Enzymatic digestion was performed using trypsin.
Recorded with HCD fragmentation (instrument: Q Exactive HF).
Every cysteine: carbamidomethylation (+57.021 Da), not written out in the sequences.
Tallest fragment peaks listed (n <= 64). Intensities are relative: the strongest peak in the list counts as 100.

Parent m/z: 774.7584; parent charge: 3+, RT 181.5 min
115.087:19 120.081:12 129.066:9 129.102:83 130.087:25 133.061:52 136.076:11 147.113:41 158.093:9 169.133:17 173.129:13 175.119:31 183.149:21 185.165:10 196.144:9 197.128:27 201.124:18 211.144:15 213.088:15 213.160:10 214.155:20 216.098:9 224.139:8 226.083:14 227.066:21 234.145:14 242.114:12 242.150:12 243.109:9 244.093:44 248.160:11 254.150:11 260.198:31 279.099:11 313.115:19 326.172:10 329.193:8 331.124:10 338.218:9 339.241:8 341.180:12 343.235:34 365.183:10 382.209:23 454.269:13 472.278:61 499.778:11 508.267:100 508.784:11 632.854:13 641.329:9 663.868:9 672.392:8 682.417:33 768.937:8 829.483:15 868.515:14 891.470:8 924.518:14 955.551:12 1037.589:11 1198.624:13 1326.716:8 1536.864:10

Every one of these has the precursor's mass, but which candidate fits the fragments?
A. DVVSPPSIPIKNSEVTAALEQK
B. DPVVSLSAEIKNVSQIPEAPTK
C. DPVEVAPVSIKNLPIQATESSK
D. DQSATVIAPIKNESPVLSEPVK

Candidate D.

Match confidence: high, 99%
Peak labels: [(147.113, "y1 +K"), (343.235, "y3 +PV"), (472.278, "y4 +E"), (672.392, "y6 +LS"), (868.515, "y8 +PV"), (955.551, "y9 +S"), (1198.624, "y11 +NE"), (1326.716, "y12 +K"), (663.868, "y12++"), (1536.864, "y14 +PI"), (768.937, "y14++"), (244.093, "b2 +DQ"), (331.124, "b3 +S"), (129.102, "y1-H2O"), (130.087, "y1-NH3"), (454.269, "y4-H2O"), (226.083, "b2-H2O"), (227.066, "b2-NH3"), (313.115, "b3-H2O"), (216.098, "a2"), (326.172, "int(EPV)"), (339.241, "int(PIK)")]